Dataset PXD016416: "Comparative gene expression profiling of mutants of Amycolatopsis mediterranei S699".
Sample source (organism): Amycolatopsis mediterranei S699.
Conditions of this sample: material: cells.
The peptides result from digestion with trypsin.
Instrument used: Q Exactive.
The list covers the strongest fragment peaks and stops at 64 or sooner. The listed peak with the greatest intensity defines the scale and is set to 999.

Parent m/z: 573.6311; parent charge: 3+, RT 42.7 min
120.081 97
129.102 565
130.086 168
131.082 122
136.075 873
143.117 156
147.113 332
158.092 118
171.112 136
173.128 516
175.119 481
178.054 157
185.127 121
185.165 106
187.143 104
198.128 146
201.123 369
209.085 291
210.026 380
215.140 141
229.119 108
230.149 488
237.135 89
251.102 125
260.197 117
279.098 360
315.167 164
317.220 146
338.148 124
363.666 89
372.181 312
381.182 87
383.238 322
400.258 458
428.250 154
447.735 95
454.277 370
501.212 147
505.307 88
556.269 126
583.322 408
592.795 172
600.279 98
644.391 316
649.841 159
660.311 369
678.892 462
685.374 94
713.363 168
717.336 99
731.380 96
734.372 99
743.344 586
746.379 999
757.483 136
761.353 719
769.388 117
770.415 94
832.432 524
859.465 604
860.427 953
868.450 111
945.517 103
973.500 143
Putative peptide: RPYNETVIYEAHVK
Chance of being right: 0.99
Other possibilities: nothing close
Mods: none
Elemental formula: C78H119N21O23
Backbone bonds with an ion: 8 of 13
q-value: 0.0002
Source protein: Glycogen debranching enzyme GlgX (RAM_13170, A0A9R0U7U9)
Order not fixed by the main ion series: R1-E5, H12-V13
Assigned peaks:
y(1)-H2O	129.10
y(1)-NH3	130.09
immonium Y	136.08
y(1)	147.11
int. TV-CO	173.13
int. TV	201.12
b(2)-NH3	237.14
int. EAH	338.15
b(6)-H2O 2+	372.18
b(6) 2+	381.18
y(3)	383.24
y(4)	454.28
int. YEAH	501.21
y(5)	583.32
b(5)	660.31
b(6)-H2O	743.34
y(6)	746.38
b(6)	761.35
a(7)	832.43
y(7)	859.47
b(7)	860.43
a(8)	945.52
b(8)	973.50